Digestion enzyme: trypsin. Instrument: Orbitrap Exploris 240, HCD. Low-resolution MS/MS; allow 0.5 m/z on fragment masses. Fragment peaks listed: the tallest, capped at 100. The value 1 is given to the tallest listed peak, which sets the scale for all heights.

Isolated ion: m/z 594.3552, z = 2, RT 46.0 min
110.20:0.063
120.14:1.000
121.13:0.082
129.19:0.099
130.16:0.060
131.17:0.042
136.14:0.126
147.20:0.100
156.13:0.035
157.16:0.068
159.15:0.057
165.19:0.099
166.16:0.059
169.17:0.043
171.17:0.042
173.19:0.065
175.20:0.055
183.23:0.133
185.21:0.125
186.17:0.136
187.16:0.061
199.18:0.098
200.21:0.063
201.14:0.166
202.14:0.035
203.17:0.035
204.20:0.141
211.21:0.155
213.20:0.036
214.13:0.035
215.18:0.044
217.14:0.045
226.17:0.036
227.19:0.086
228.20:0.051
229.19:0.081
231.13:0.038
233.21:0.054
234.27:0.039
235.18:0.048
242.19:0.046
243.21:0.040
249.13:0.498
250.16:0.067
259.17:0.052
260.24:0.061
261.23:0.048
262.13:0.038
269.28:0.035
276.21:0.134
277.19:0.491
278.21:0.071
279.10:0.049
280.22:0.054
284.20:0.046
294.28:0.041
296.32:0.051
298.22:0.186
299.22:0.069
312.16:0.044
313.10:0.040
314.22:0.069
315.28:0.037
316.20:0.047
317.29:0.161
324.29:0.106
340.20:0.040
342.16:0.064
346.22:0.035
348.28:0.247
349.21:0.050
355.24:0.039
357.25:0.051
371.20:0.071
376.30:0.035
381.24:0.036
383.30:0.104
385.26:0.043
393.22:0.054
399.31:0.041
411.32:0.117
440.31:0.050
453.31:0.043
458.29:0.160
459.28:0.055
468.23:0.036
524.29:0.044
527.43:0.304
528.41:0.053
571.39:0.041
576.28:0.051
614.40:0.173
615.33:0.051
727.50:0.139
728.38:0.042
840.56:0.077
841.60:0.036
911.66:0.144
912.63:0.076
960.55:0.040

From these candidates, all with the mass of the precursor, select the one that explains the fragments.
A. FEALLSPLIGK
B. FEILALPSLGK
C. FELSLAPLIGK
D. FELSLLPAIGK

Option A: FEALLSPLIGK. Matching b and y ions: 10 for A, 7 for B, 8 for C and 8 for D.

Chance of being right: 0.99
Peak identities:
147.20,y1
204.20,y2
317.29,y3
527.43,y5
614.40,y6
727.50,y7
840.56,y8
911.66,y9
277.19,b2
348.28,b3
129.19,y1-H2O
186.17,y2-H2O
259.17,b2-H2O
249.13,a2
528.41,y5 13C
615.33,y6 13C
728.38,y7 13C
841.60,y8 13C
912.63,y9 13C